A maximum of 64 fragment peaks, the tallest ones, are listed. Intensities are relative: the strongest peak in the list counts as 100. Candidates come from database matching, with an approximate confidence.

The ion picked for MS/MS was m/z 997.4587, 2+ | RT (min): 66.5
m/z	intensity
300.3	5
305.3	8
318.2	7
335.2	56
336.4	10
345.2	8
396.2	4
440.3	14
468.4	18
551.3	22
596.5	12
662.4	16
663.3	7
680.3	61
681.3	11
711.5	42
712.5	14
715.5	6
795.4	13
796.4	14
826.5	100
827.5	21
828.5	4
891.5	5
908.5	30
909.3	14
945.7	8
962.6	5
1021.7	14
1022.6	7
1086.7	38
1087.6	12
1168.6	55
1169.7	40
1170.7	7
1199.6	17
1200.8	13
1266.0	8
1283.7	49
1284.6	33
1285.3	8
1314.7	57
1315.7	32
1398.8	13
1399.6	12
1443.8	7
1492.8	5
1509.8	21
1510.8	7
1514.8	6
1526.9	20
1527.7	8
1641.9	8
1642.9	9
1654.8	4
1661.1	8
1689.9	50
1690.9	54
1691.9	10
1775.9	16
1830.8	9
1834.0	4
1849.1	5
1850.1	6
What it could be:
1. (+304.21)-YQDDFLLDESEC(+57.02)R (high)
Mods: an iTRAQ 8-plex tag on the N-terminus and carbamidomethylation on C12
Formula: C78[13C]7H128N21[15N]O31S
Mass error: -0.7 ppm
Protein: Serine/threonine-protein kinase DCLK1 (Dclk1, A0A8I5ZWQ8)
Protein positions: 265-277
Fragment matches:
- 826.5: b4
- 680.3: y5
- 1314.7: b8
- 335.2: y2
- 1168.6: y9
- 1283.7: y10
- 711.5: b3
- 1169.7: y9 isotope
- 1086.7: b6
- 1284.6: y10 isotope
- 1315.7: b8 isotope
- 908.5: y7
- 551.3: y4
- 1509.8: y12-17
- 827.5: b4 isotope
- 1526.9: y12
- 468.4: b1
- 1199.6: b7
- 662.4: y5-18
- 440.3: a1
- 909.3: y7 isotope
- 712.5: b3 isotope
- 1021.7: y8
- 1200.8: b7 isotope
- 795.4: y6
- 1398.8: y11
- 1087.6: b6 isotope
- 596.5: b2
- 681.3: y5 isotope
- 1642.9: b11-17
- 945.7: a5
- 1527.7: y12 isotope
- 1641.9: b11-18
- 318.2: y2-17
- 1443.8: b9
- 1510.8: y12-17 isotope
- 1022.6: y8 isotope
- 891.5: y7-17

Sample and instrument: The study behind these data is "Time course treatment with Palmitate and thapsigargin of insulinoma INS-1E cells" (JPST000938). Origin (species): Rattus rattus. The sample: material: INS-1E insulinoma cells; strain: INS-1E. Protease used: trypsin. Measured on LTQ Orbitrap Velos (CID). Fragment m/z values are accurate only to about 0.5.